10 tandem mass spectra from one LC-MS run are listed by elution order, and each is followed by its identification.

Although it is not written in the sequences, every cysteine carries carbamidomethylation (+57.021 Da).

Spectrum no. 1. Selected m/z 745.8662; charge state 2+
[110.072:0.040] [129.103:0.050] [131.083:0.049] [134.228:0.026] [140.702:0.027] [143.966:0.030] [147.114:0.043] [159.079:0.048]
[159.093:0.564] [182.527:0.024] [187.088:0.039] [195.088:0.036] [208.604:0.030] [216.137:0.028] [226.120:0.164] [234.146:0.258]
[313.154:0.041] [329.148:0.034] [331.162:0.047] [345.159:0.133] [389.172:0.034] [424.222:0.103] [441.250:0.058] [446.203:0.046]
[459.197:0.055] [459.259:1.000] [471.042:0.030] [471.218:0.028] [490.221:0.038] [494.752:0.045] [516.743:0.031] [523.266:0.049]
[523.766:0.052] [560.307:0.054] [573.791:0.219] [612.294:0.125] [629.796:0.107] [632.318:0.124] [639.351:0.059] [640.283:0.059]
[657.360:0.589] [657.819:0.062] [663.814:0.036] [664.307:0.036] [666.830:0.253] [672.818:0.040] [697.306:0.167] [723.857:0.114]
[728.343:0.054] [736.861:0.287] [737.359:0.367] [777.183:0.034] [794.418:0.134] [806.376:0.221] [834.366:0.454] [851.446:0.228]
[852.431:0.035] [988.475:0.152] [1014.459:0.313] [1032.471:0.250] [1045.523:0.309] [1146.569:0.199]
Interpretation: SAWTGHGHPTPQSK - 99%
Modified residues: none; Protein's organism: Homo sapiens
Assignments: y4 at 459.259, y6 at 657.360, imm(W) at 159.093, b8 at 834.366, p-NH3 2+ at 737.359, b10-H2O at 1014.459, y10 at 1045.523, p-H2O 2+ at 736.861, y2 at 234.146, y12 2+ at 666.830, b10 at 1032.471, y8 at 851.446, a8 at 806.376, y11 2+ at 573.791, y11 at 1146.569, b7 at 697.306, internal PQ at 226.120, y7 at 794.418, b3 at 345.159, a6 at 612.294, internal PTPQ at 424.222, y12-H2O 2+ at 657.819, b6 at 640.283, y6-H2O at 639.351, y4-H2O at 441.250, y5 at 560.307, y10 2+ 13C at 523.766, y1-H2O at 129.103, y10 2+ at 523.266, a2 at 131.083, b2 at 159.079, b4 at 446.203, y9 2+ at 494.752, y1 at 147.114, internal PQS at 313.154, imm(H) at 110.072, b13 2+ at 672.818, b13-NH3 2+ at 664.307, internal GH at 195.088, b13-H2O 2+ at 663.814, internal GHGH at 389.172, b10 2+ at 516.743, y2-H2O at 216.137

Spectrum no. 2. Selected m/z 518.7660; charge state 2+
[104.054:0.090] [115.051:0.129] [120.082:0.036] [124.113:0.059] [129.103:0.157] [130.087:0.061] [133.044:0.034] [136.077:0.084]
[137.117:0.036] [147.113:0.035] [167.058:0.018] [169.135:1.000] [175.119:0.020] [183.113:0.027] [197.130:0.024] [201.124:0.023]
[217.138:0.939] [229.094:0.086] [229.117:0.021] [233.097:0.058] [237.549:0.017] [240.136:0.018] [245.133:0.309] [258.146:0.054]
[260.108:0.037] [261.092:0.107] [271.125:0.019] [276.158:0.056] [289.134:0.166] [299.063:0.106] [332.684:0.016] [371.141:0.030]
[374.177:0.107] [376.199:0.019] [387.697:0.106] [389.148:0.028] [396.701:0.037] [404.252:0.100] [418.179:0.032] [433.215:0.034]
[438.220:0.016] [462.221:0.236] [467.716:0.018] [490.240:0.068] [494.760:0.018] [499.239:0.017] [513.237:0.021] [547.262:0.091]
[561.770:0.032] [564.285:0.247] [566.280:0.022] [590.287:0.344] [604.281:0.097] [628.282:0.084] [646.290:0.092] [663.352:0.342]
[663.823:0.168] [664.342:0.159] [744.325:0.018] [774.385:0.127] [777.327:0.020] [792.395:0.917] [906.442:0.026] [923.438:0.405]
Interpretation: LMEVCKEK - 99%
Modified residues: only the fixed ones; Protein's organism: Homo sapiens
Assignments: a2 at 217.138, y6 at 792.395, y7 at 923.438, y5 at 663.352, b2 at 245.133, y4 at 564.285, y7 2+ at 462.221, internal CK at 289.134, y1-H2O at 129.103, y6-H2O at 774.385, b3 at 374.177, internal ME at 261.092, y6-H2O 2+ at 387.697, y3 at 404.252, y4-NH3 at 547.262, imm(M) at 104.054, y1-NH3 at 130.087, internal ME-CO at 233.097, y2 at 276.158, y2-H2O at 258.146, y6 2+ at 396.701, internal VC at 260.108, y1 at 147.113, imm(C(cam)) at 133.044, internal CKE at 418.179, internal EVC-H2O at 371.141, internal EVC at 389.148, internal EV-CO at 201.124, internal EV at 229.117

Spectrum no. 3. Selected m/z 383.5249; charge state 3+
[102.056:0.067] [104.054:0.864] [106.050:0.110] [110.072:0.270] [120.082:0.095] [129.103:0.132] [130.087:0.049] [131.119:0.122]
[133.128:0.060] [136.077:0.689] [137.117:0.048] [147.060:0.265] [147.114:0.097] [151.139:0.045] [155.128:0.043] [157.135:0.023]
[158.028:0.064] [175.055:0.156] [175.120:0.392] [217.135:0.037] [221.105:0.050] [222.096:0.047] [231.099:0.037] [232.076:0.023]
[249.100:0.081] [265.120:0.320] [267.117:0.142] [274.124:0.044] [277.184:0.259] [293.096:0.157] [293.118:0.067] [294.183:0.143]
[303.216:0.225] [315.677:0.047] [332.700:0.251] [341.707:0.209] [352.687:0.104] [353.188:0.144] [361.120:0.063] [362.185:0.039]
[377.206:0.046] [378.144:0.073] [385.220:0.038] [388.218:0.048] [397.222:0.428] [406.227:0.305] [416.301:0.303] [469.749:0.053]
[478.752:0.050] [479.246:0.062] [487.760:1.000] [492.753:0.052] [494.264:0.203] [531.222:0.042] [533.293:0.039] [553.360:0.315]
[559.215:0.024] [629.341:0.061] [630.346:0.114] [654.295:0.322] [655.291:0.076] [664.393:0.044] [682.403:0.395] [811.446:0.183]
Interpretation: [Carbamyl]-MYEEHLKR - 99%
Modified residues: carbamylation on the N-terminus; Protein's organism: Homo sapiens
Assignments: y7 2+ at 487.760, imm(M) at 104.054, imm(Y) at 136.077, y6-H2O 2+ at 397.222, y5 at 682.403, y1 at 175.120, y4 at 553.360, y6 2+ at 406.227, y3 at 416.301, imm(H) at 110.072, a1 at 147.060, y4 2+ at 277.184, y5-H2O 2+ at 332.700, y2 at 303.216, y5 2+ at 341.707, y6 at 811.446, b1 at 175.055, imm(E) at 102.056, y7-NH3 2+ at 479.246, y7-H2O 2+ at 478.752, y5-H2O at 664.393, internal YEEH at 559.215

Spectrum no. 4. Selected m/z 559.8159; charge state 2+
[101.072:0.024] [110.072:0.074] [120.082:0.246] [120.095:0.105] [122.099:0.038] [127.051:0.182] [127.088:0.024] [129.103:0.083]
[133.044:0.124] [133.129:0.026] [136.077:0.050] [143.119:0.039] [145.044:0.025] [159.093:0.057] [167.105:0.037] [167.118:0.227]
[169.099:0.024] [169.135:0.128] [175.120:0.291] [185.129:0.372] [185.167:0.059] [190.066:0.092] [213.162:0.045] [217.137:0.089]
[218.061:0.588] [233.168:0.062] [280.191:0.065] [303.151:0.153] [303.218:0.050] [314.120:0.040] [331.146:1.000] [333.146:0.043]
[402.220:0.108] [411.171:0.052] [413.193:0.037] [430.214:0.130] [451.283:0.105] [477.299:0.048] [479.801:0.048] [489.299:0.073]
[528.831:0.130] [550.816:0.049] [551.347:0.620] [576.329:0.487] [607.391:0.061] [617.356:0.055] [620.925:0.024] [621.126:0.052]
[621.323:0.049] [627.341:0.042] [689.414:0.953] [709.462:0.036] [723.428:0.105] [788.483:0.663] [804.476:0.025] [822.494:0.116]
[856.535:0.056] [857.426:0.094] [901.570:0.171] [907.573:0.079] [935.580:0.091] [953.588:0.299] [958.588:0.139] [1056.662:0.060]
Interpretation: CGLVLSWKR - 99%
Modified residues: only the fixed ones; Protein's organism: Homo sapiens
Assignments: b3 at 331.146, y5 at 689.414, y6 at 788.483, b2 at 218.061, y4 at 576.329, y1 at 175.120, y7 at 901.570, a3 at 303.151, y8 at 958.588, b4 at 430.214, a1 at 133.044, a4 at 402.220, y7 2+ at 451.283, a2 at 190.066, y3 at 489.299, internal LV-CO at 185.167, imm(W) at 159.093, y2 at 303.218, y8 2+ at 479.801, internal LV at 213.162

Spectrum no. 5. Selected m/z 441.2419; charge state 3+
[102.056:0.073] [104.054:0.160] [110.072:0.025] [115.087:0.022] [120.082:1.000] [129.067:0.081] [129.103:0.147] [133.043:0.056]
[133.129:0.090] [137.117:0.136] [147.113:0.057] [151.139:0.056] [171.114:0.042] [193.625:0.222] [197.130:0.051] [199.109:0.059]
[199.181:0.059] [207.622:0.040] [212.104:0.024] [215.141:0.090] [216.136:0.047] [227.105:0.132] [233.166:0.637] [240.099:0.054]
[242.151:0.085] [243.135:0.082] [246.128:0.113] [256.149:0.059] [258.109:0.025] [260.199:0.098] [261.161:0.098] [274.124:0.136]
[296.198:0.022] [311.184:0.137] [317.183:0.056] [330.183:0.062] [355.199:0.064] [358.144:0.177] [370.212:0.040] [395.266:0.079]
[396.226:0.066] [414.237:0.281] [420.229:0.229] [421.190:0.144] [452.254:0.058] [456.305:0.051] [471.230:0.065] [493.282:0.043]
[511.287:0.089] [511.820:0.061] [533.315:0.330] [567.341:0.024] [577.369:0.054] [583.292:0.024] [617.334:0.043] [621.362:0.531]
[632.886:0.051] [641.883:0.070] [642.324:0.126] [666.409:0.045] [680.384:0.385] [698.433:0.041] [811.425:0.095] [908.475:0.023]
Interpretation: SKTPPMFLCIK - 99%
Modified residues: only the fixed ones; Protein's organism: Homo sapiens
Assignments: imm(F) at 120.082, internal FL-CO at 233.166, y5 at 680.384, y4 at 533.315, b4 at 414.237, y3 at 420.229, imm(M) at 104.054, y1-H2O at 129.103, internal FLC at 421.190, internal LC at 274.124, internal LC-CO at 246.128, internal FL at 261.161, y2 at 260.199, y6 at 811.425, b5 at 511.287, b4-H2O at 396.226, b5 2+ at 256.149, b2-NH3 at 199.109, y1 at 147.113, imm(C(cam)) at 133.043, b3 at 317.183, b2 at 216.136, b5-H2O at 493.282, b4 2+ at 207.622, y7 at 908.475

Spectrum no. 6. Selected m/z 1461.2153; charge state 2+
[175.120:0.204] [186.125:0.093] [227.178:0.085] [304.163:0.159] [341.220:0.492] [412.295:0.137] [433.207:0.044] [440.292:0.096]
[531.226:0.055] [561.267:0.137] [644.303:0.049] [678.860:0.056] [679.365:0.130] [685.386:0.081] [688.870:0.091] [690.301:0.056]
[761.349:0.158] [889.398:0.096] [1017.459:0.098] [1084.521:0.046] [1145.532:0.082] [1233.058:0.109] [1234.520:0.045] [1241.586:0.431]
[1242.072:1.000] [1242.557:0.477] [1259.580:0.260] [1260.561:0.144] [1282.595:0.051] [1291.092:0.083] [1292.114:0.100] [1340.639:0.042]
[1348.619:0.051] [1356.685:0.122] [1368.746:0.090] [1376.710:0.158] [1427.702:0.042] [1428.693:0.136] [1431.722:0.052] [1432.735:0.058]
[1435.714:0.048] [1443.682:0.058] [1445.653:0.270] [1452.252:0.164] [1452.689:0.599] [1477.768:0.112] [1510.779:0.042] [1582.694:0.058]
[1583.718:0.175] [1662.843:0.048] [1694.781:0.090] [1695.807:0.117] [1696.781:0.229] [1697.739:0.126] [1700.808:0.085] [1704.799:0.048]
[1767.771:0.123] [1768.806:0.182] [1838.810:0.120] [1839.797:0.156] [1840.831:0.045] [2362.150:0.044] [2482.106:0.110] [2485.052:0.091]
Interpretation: ILNVPMSSQLAANHWNQQQAEQEER - 99%
Modified residues: none; Protein's organism: Homo sapiens
Assignments: p-NH3 2+ at 1452.689, b3 at 341.220, y10-NH3 at 1242.557, y21 2+ at 1241.586, y11 at 1445.653, y10 at 1259.580, y13 at 1696.781, y1 at 175.120, y2 at 304.163, y6 at 761.349, a4 at 412.295, y4 at 561.267, y14 at 1767.771, y15 at 1838.810, y21 at 2482.106, y21-NH3 2+ at 1233.058, y8 at 1017.459, y7 at 889.398, b4 at 440.292, b2 at 227.178, y22 2+ at 1291.092, y9 at 1145.532, y12 at 1582.694, y5 at 690.301, internal PMSSQ at 531.226, y22-NH3 2+ at 1282.595, b15 at 1662.843, y3 at 433.207

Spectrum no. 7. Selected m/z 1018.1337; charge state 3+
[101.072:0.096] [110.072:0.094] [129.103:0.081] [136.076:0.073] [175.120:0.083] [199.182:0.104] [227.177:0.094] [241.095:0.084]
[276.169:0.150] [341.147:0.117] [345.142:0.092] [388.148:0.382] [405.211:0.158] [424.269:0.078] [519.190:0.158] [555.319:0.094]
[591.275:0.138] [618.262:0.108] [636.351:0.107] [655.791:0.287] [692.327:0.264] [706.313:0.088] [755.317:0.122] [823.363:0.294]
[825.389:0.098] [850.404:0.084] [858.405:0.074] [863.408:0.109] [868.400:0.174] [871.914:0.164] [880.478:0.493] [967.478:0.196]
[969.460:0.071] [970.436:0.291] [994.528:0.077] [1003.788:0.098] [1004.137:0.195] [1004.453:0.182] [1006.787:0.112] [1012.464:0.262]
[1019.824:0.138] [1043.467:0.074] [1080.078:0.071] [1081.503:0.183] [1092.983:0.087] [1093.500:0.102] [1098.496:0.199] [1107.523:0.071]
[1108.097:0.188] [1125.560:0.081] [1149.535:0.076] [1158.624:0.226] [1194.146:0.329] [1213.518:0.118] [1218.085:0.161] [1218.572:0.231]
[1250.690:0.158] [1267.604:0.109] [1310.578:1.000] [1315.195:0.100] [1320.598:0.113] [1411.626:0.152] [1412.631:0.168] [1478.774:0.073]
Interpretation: [Carbamyl]-SQEMVHLVNKESSETPDQFMTADETR - 99%
Modified residues: carbamylation on the N-terminus; Protein's organism: Homo sapiens
Assignments: y11 at 1310.578, b3 at 388.148, y7 at 823.363, y8 at 970.436, y11 2+ at 655.791, y6 at 692.327, p-NH3 3+ at 1012.464, y9 at 1098.496, b8 at 967.478, b9 at 1081.503, b7 at 868.400, y12 13C at 1412.631, b15 2+ at 871.914, y21 2+ at 1218.085, b4 at 519.190, y3 at 405.211, y12 at 1411.626, y2 at 276.169, y5 at 591.275, b6 at 755.317, y10 at 1213.518, internal PDQ at 341.147, b15-NH3 2+ at 863.408, y22 2+ at 1267.604, b5 at 618.262, imm(Q) at 101.072, imm(H) at 110.072, y12 2+ at 706.313, y19 2+ at 1092.983, b7-H2O at 850.404, b2-H2O at 241.095, y1 at 175.120, y20 2+ at 1149.535, y18 2+ at 1043.467

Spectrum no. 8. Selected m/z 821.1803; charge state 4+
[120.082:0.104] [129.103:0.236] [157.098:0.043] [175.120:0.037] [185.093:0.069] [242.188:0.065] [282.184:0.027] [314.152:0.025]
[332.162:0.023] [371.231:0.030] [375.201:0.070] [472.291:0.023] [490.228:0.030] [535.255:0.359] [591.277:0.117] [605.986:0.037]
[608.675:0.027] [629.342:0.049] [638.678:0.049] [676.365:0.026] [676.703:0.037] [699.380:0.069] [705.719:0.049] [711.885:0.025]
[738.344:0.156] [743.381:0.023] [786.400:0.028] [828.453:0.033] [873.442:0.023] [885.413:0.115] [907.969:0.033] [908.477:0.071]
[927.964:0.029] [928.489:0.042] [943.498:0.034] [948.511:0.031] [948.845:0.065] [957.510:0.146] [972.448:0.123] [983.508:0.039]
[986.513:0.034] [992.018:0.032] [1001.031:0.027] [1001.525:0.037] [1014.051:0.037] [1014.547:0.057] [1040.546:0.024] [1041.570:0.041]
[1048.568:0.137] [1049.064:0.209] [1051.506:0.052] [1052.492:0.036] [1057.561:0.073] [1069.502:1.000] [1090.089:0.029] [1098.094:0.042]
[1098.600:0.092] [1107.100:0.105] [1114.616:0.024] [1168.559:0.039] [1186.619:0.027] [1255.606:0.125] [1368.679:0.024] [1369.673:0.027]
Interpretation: LKETAENSLKKPVTDCVISVPSFFTDAER - 99%
Modified residues: only the fixed ones; Protein's organism: Homo sapiens
Assignments: y9 at 1069.502, y9 2+ at 535.255, b19-NH3 2+ at 1049.064, y6 at 738.344, b17 2+ at 957.510, b19-H2O 2+ at 1048.568, y11 at 1255.606, y8 at 972.448, y5 at 591.277, y7 at 885.413, b20 2+ at 1107.100, imm(F) at 120.082, b20-NH3 2+ at 1098.600, b19 2+ at 1057.561, b16 2+ 13C at 908.477, y3 at 375.201, internal PS at 185.093, b2 at 242.188, b18 2+ 13C at 1014.547, b17 3+ at 638.678, internal PS-CO at 157.098, b20-H2O 2+ at 1098.094, y10 at 1168.559, b18 3+ 13C at 676.703, y1 at 175.120, b18 2+ at 1014.051, b9 at 986.513, b16 2+ at 907.969, b17-H2O 2+ at 948.511, b3 at 371.231, y4 at 490.228, b7 at 786.400, y12 13C at 1369.673, b18 3+ at 676.365, internal PSF-H2O at 314.152, y12 at 1368.679, b10 at 1114.616, internal PSF at 332.162, b8 at 873.442

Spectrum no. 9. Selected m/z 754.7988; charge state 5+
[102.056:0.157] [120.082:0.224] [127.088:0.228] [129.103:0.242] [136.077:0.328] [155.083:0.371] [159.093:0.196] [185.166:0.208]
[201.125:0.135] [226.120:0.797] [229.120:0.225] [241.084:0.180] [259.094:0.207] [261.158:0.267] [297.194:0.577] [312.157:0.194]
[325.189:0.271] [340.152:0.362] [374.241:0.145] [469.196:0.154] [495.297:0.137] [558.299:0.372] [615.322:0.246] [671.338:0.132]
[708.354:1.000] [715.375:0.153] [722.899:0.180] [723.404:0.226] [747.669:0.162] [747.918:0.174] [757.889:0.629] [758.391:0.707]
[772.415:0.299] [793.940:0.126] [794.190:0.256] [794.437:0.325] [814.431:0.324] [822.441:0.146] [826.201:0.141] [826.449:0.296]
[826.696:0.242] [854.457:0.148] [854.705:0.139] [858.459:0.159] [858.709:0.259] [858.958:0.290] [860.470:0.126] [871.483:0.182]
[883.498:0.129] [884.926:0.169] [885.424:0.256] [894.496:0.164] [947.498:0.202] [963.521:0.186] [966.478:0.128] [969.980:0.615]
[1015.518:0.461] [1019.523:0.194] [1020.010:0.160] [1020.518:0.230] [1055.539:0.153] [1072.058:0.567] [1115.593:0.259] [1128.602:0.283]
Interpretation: [Gln->pyro-Glu]-QEVEEWVASGNKRPHLSVILVGENPASHSYVLNK - 90%
Modified residues: cyclisation to pyroglutamate on the N-terminus; Protein's organism: Homo sapiens
Assignments: y13 2+ at 708.354, y14 2+ 13C at 758.391, y14 2+ at 757.889, b19 2+ at 1072.058, b18 2+ at 1015.518, y10 2+ at 558.299, b3 at 340.152, imm(Y) at 136.077, y15 2+ at 814.431, b20 2+ at 1128.602, y2 at 261.158, y10 at 1115.593, y11 2+ at 615.322, y1-H2O at 129.103, y6 at 723.404, y8 at 947.498, imm(W) at 159.093, a3 at 312.157, b2 at 241.084, imm(E) at 102.056, b4 at 469.196, y3 at 374.241, y7 at 860.470

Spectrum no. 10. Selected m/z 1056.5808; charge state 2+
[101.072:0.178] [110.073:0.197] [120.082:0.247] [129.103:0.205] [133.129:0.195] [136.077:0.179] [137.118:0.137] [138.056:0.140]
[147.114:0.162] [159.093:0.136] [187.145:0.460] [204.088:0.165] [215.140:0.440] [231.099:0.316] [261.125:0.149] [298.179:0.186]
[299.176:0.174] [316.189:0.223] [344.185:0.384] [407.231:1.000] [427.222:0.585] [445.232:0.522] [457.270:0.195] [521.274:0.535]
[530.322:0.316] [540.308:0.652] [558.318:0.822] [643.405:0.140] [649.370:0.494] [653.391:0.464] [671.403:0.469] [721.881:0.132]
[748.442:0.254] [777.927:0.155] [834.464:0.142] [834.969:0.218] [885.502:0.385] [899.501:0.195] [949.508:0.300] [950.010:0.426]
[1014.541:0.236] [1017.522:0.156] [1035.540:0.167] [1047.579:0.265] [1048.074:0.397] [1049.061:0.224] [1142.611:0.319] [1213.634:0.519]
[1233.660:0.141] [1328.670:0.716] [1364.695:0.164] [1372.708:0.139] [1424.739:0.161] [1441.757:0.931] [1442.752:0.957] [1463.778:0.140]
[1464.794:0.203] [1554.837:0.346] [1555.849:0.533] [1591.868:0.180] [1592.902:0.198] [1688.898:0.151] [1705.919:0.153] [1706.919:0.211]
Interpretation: TLTELILDAQEHVKNPYK - 99%
Modified residues: none; Protein's organism: Homo sapiens
Assignments: y3 at 407.231, y12 13C at 1442.752, y12 at 1441.757, b5 at 558.318, y11 at 1328.670, b5-H2O at 540.308, b4-H2O at 427.222, y4 at 521.274, y13 13C at 1555.849, b4 at 445.232, y10 at 1213.634, y5 at 649.370, b6 at 671.403, b6-H2O at 653.391, a2 at 187.145, b2 at 215.140, y16 2+ 13C at 950.010, p-NH3 2+ at 1048.074, y7 at 885.502, internal LTE at 344.185, y13 at 1554.837, y9 at 1142.611, a5 at 530.322, internal TE at 231.099, y16 2+ at 949.508, p-H2O 2+ at 1047.579, y6 at 748.442, y8 at 1014.541, b3 at 316.189, y14 2+ 13C at 834.969, b15 13C at 1706.919, y1-H2O at 129.103, imm(H) at 110.073, internal LTEL at 457.270, b8 at 899.501, b3-H2O at 298.179, b14 at 1591.868, imm(Y) at 136.077, imm(Q) at 101.072, b12 at 1364.695, y1 at 147.114, y12-NH3 at 1424.739, y13 2+ at 777.927, b15 at 1705.919, b15-NH3 at 1688.898, internal PY at 261.125, y14 2+ at 834.464, b13 at 1463.778, a6 at 643.405

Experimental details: Sample from Homo sapiens. The proteins were cleaved with trypsin. MS2 fragmentation method: HCD.